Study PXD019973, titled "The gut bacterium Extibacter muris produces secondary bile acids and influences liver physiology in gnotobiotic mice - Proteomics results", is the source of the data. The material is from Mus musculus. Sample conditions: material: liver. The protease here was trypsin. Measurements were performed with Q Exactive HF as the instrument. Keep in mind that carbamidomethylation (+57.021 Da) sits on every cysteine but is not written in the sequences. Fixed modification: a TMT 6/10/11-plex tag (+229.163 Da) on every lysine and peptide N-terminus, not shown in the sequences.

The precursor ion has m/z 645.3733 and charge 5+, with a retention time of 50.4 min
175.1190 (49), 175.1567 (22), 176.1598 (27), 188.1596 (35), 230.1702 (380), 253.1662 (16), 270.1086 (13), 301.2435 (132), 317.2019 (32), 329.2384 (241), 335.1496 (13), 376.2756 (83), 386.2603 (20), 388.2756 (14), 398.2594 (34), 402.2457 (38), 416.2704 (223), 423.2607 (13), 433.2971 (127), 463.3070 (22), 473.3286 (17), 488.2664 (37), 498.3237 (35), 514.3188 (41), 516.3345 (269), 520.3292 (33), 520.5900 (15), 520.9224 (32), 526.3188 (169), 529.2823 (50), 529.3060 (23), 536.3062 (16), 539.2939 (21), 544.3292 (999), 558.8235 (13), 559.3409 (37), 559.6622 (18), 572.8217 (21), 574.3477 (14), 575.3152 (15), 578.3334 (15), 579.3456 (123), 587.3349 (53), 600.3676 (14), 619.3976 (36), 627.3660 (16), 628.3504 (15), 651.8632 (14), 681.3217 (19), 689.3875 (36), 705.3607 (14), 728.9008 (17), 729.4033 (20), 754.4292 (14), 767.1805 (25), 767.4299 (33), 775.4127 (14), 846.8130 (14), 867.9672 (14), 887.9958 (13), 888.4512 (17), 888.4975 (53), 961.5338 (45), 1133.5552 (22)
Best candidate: SPDGNKSPAPKPSDLRPGDVSGK - confident, 99%
Elemental formula: C129[13C]16H240N34[15N]4O43; Calculated monoisotopic mass: 3221.8180 Da; Explained intensity: 33%; Bonds covered: 11 of 22; Protein: Caldesmon 1 (Cald1, E9QA15); Position in protein: 728-750; Order not fixed by the main ion series: P2-D3, G4-K6, P8-K11, P12-D14, L15-R16, P17-D19
Ion assignments: 230.1702 tag ion | 416.2704 y(2)-NH3 | 433.2971 y(2) | 579.3456 y(9) 2+ | 376.2756 y(1) | 888.4975 y(7) | 529.2823 b(3) | 559.3409 internal-NKS | 689.3875 b(14) 3+ | 619.3976 y(4) | 520.3292 y(3) | 317.2019 b(1) | 529.3060 b(6) 2+ | 572.8217 b(7) 2+ | 386.2603 a(2) | 729.4033 y(12) 2+ 13C | 728.9008 y(12) 2+ | 628.3504 y(10)-NH3 2+ | 754.4292 internal-PKPSD | 270.1086 internal-PDG